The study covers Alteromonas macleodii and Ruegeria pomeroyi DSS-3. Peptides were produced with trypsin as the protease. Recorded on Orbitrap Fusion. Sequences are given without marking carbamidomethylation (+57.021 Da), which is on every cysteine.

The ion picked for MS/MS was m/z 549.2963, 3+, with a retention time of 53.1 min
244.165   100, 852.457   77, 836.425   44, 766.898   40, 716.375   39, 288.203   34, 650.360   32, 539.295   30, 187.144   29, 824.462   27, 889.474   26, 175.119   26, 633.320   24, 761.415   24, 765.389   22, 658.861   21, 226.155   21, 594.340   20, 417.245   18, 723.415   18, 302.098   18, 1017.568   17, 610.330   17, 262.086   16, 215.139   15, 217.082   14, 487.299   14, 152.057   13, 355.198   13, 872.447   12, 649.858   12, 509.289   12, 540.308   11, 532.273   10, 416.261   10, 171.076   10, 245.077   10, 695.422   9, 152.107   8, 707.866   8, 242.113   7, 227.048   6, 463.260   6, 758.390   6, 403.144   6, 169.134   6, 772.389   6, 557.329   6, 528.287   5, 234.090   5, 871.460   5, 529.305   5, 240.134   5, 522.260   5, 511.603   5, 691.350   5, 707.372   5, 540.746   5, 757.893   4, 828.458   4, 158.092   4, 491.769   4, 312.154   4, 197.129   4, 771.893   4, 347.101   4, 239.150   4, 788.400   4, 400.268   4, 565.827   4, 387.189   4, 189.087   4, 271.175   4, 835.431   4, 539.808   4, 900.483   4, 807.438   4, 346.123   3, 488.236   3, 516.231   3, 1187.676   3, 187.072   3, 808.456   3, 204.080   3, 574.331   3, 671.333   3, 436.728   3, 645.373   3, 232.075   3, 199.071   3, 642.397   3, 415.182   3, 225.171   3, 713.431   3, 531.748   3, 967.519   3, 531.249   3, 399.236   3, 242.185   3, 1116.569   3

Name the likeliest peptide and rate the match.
{"LTDEGLKQKTDELR": 0.99}

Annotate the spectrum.
766.90 (y_13 2+) | 716.38 (y_12 2+) | 288.20 (y_2) | 187.14 (a_2) | 889.47 (y_7) | 175.12 (y_1) | 633.32 (y_5) | 761.42 (y_6) | 658.86 (y_11 2+) | 594.34 (y_10 2+) | 417.25 (y_3) | 302.10 (internal DEG) | 1017.57 (y_8) | 215.14 (b_2) | 217.08 (internal TD) | 872.45 (y_7-NH3) | 649.86 (y_11-H2O 2+) | 509.29 (y_8 2+) | 532.27 (y_4) | 245.08 (internal DE) | 707.87 (y_12-NH3 2+) | 758.39 (y_13-NH3 2+) | 403.14 (internal TDEG) | 871.46 (y_7-H2O) | 511.60 (y_13 3+) | 707.37 (y_12-H2O 2+) | 757.89 (y_13-H2O 2+) | 158.09 (y_1-NH3) | 312.15 (b_3-H2O) | 197.13 (b_2-H2O) | 565.83 (y_9 2+) | 189.09 (internal TD-CO) | 271.18 (y_2-NH3) | 346.12 (internal TDE) | 488.24 (a_5) | 516.23 (b_5) | 1187.68 (y_10) | 187.07 (internal EG) | 671.33 (b_12-NH3 2+) | 436.73 (y_7-NH3 2+) | 199.07 (internal TD-H2O) | 415.18 (internal DEGL) | 399.24 (y_3-H2O) | 242.19 (internal LK)
Likely co-fragmented peptide: RLGPDALEPK, charge 2, m/z 548.31; its peaks: 244.17 (y_2) | 539.30 (b_5) | 557.33 (y_5) | 610.33 (b_6) | 723.42 (b_7) | 852.46 (b_8)